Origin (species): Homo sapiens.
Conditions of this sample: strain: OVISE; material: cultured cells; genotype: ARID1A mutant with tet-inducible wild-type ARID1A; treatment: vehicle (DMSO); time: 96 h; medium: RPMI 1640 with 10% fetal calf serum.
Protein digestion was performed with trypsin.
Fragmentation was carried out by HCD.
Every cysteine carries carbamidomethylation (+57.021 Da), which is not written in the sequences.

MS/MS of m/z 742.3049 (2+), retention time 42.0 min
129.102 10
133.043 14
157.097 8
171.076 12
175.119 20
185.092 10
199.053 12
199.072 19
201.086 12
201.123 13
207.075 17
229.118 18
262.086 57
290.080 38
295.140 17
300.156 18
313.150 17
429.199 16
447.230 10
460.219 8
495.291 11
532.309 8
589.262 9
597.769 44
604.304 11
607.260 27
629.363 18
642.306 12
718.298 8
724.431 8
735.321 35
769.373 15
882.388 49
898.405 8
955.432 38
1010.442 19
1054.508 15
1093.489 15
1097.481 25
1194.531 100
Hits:
1. CEPSQFQCTNGR	high
PTMs: only the fixed ones
Formula: C58H90N20O22S2
Calculated monoisotopic mass: 1482.5980 Da
Mass error: -1.9 ppm
Matched intensity: 62%
Backbone bonds with an ion: 8 of 11
Protein's organism: Homo sapiens
Residues whose order the peaks leave open: C1-E2, T9-G11
Assigned peaks: y1+ +R at 175.119, y4+ +TNG at 447.230, y5+ +C at 607.260, y6+ +Q at 735.321, y7+ +F at 882.388, y8+ +Q at 1010.442, y9+ +S at 1097.481, y10+ +P at 1194.531, y10++ at 597.769, b2+ +CE at 290.080, y6-NH3+ at 718.298, a1+ at 133.043, a2+ at 262.086, int PS-CO at 157.097, int PS at 185.092, int PSQ-H2O at 295.140, int PSQ at 313.150, int PSQF at 460.219